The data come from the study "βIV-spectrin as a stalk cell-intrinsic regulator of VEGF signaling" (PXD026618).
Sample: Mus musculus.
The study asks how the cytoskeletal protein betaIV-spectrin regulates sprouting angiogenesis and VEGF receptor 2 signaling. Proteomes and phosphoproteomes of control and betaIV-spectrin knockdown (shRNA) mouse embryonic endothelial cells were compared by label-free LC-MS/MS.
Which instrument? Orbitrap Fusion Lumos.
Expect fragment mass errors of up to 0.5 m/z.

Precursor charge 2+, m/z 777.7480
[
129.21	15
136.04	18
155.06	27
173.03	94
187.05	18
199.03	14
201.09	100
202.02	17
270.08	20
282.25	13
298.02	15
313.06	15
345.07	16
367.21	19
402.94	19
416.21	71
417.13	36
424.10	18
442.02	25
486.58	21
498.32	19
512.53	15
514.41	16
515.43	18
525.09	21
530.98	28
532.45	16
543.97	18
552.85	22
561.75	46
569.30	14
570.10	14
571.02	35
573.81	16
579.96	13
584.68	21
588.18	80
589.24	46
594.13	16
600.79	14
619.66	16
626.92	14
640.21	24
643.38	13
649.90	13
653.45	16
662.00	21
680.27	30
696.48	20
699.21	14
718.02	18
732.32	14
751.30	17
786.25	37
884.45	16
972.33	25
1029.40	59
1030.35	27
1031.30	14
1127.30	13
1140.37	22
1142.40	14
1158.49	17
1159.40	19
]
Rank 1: AEEGGES[+79.9663]EGDAS[+79.9663]EK (prob. 99%)
Modified residues: phosphorylation on S7 and phosphorylation on S12 | Elemental formula: C53H85N15O35P2 | Calculated monoisotopic mass: 1553.4808 Da | Precursor mass error: +0.4 ppm | Protein: 17S U2 SnRNP complex component HTATSF1 (Htatsf1, Q8BGC0) | Protein positions: 435-448 | Species: Mus musculus | Measured neutral mass: 1553.481 Da
Explained peaks: 201.09 = b2, 173.03 = a2, 588.18 = y6-H3PO4, 416.21 = y4-H3PO4, 584.68 = y10(2+), 884.45 = y8-H3PO4, 345.07 = y3-H3PO4, 514.41 = y4, 1127.30 = y11-H3PO4